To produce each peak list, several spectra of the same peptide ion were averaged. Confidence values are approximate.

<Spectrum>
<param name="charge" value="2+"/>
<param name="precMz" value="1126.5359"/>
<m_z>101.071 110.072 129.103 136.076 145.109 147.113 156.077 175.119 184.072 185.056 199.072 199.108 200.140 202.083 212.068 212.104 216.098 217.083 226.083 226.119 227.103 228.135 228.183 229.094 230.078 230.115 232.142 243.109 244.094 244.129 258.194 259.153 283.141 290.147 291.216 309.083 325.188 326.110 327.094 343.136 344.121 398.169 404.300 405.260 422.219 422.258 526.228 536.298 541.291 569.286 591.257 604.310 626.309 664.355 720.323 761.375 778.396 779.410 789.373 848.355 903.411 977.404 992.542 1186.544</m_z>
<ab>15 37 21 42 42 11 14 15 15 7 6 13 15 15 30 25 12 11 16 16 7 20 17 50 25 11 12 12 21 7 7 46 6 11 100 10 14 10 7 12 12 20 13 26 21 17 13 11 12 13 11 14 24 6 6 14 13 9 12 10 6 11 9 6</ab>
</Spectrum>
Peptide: [iTRAQ4plex]-NYFGYNNNETLNQNMK[iTRAQ4plex]
How sure: confident, 99%
Calculated mass: 2251.0572 Da; Bonds covered: 12 of 15
Annotation: 101.071: immonium Q | 136.076: immonium Y | 145.109: intact tag | 259.153: b1 | 291.216: y1 | 343.136: int. NNN | 422.219: b2 | 422.258: y2 | 536.298: y3 | 541.291: a3 | 569.286: b3 | 626.309: b4 | 664.355: y4 | 761.375: y5-NH3 | 778.396: y5 | 779.410: y5 isotope | 789.373: b5 | 903.411: b6 | 992.542: y7

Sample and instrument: Material from Plasmodium falciparum was analysed. Fragmented using HCD.